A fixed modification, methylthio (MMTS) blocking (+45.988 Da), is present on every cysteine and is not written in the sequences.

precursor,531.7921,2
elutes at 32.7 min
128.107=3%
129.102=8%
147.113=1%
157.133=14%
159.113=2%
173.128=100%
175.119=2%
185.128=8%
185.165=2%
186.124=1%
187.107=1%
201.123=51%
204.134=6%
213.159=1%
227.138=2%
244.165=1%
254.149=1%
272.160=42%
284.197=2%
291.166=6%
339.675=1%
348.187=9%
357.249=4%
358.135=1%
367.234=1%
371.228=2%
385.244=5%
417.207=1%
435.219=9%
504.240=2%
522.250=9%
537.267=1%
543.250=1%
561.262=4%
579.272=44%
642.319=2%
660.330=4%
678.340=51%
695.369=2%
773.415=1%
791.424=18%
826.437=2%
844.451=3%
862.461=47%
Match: TVAIVGSSGSGK
Conf.: strong
Competing matches: TVALVGSSGSGK, very weak
Elemental formula: C44H79N13O17; Monoisotopic mass: 1061.5717 Da; Precursor error: -1.9 ppm; Measured neutral mass: 1061.570 Da; Order not shown by the fragments: T1-V2
Labelled peaks for the first candidate: a2 at 173.128, y8 at 678.340, b2 at 201.123, y10 at 862.461, y7 at 579.272, b3 at 272.160, y9 at 791.424, int AI-CO at 157.133, y6 at 522.250, y5 at 435.219, y4 at 348.187, y1-H2O at 129.102, int AI at 185.128, y3 at 291.166, y2 at 204.134, b4 at 385.244, a4 at 357.249, y8-H2O at 660.330, y7-H2O at 561.262, y10-H2O at 844.451, int VAI at 284.197, int IV-CO at 185.165, y6-H2O at 504.240, y1 at 147.113, b3-H2O at 254.149, y9-H2O at 773.415, y8^2+ at 339.675, b4-H2O at 367.234, a3 at 244.165, int IV at 213.159, y2-NH3 at 187.107, y2-H2O at 186.124, y5-H2O at 417.207

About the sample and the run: This sample is of Marchantia polymorpha origin. The enzyme used for digestion was trypsin. The measurements used Orbitrap Exploris 480 as the mass spectrometer and HCD for fragmentation.